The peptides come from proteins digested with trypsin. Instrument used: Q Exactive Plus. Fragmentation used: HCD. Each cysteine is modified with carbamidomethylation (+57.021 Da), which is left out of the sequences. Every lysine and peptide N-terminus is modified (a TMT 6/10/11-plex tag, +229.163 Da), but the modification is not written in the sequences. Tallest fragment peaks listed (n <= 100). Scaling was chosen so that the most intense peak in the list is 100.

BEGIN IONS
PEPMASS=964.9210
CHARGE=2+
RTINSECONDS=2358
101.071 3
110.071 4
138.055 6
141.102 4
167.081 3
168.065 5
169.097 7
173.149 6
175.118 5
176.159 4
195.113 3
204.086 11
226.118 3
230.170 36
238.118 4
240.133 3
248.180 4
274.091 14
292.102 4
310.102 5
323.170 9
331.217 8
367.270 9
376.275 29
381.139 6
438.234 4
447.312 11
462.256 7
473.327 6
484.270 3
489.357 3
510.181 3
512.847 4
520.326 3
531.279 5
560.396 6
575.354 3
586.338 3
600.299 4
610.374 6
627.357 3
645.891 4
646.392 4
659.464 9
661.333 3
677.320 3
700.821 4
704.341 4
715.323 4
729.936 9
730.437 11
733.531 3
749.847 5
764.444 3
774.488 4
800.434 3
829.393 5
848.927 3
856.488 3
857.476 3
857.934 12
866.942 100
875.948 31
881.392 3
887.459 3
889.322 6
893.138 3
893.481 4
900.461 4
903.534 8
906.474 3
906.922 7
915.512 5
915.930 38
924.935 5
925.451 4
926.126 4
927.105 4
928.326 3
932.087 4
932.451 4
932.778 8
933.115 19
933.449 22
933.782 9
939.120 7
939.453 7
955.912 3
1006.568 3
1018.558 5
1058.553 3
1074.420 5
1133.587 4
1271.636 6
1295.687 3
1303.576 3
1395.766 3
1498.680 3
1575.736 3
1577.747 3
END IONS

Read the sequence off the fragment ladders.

Taking the precursor at m/z 964.9210 with its charge of 2+, we get a neutral mass of 1927.827 Da.

Beginning at water plus a proton (19.018), read the y ions from the C-terminus:
y1 376.275: +357.257 = K(+229.16)
y2 447.312: +71.037 = A
y3 560.396: +113.084 = L/I
y4 659.464: +99.068 = V
y5 774.488: +115.024 = D
y6 903.534: +129.046 = E
y7 1018.558: +115.024 = D
y8 1133.587: +115.029 = D
The last y ion falls 795.25 short of MH+, which corresponds to an unassigned stretch

b-ion ladder, read starting at the N-terminus, from a single proton (1.007):
b1 331.217: +330.210 = T with the terminal +229.16
b2 462.256: +131.039 = M

Joining the ladders at b 462.256 and y 1133.587: 334.00 = an unassigned stretch

So far the sequence reads TM[334.00 Da]DDEDVLAK, with masses in place of the unread parts. I and L are not distinguished.

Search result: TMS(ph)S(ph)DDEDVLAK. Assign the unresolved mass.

Gap 334.00 -> S(ph)S(ph) (333.997)
Calculated mass 1927.829 Da; observed 1927.827 Da.

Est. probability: 99%
Peak assignments: 230.170: intact tag; 331.217: b1; 376.275: y1; 447.312: y2; 462.256: b2; 531.279: b3-98; 560.396: y3; 659.464: y4; 774.488: y5; 903.534: y6; 915.930: prec-98^2+; 928.326: b6-98; 955.912: prec-18^2+; 1018.558: y7; 1133.587: y8